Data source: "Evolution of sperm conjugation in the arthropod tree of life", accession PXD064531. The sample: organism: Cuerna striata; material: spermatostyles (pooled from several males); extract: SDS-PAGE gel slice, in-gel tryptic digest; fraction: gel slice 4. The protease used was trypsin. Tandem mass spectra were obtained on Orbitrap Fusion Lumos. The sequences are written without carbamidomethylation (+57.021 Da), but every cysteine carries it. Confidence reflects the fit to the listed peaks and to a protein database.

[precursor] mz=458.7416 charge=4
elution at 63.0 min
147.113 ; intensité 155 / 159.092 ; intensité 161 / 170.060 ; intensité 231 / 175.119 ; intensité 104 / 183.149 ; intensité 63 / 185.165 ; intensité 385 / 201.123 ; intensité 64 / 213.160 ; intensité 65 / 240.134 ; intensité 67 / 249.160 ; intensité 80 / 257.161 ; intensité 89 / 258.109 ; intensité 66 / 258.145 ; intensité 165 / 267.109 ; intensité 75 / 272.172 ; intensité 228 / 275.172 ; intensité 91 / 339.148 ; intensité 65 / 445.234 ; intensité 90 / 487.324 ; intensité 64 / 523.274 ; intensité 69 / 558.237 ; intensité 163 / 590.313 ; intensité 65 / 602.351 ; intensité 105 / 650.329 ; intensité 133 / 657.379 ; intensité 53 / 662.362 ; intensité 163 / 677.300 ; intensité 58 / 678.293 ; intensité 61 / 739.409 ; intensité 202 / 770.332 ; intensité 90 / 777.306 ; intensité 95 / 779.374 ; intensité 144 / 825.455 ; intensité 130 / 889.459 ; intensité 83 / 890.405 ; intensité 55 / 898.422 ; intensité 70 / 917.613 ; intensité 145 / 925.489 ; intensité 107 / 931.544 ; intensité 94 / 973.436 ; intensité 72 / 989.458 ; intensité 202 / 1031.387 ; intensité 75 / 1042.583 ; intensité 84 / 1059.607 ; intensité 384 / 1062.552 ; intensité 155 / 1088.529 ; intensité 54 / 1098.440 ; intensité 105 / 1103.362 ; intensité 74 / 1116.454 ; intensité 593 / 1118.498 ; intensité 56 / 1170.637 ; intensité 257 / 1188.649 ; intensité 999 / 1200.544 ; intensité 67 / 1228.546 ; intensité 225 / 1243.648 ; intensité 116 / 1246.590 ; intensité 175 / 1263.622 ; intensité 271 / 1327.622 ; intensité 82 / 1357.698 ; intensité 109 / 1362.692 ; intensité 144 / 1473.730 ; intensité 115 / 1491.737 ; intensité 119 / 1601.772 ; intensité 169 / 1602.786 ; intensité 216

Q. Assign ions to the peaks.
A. y(1) +K at 147.11, y(2) +Q at 275.17, y(4) +LV at 487.32, y(5) +D at 602.35, y(6) +H at 739.41, y(7) +W at 925.49, y(8) +H at 1062.55, y(10) +SN at 1263.62, y(11) +V at 1362.69, y(12) +E at 1491.74, b(2) +VI at 213.16, y(2)-H2O at 257.16, y(2)-NH3 at 258.15, y(10)-NH3 at 1246.59, y(12)-H2O at 1473.73, y(13)-H2O at 1601.77, b(8)-H2O at 889.46, b(8)-H2O 2+ at 445.23, b(11)-H2O at 1327.62, a(2) at 185.17, immonium W at 159.09, y(13)-H2O M+1 at 1602.79

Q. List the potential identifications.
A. {"VIQEVSNHWHDLVQK": "high, 99%"}

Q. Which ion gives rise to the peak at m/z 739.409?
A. What appears at m/z 739.409 is y(6), namely the last 6 residues (HDLVQK), charge 1+.

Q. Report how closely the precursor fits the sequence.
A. Error in ppm: -0.2 (calculated m/z 458.7417).

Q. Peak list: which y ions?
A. y1, y2, y4, y5, y6, y7, y8, y10, y11 and y12.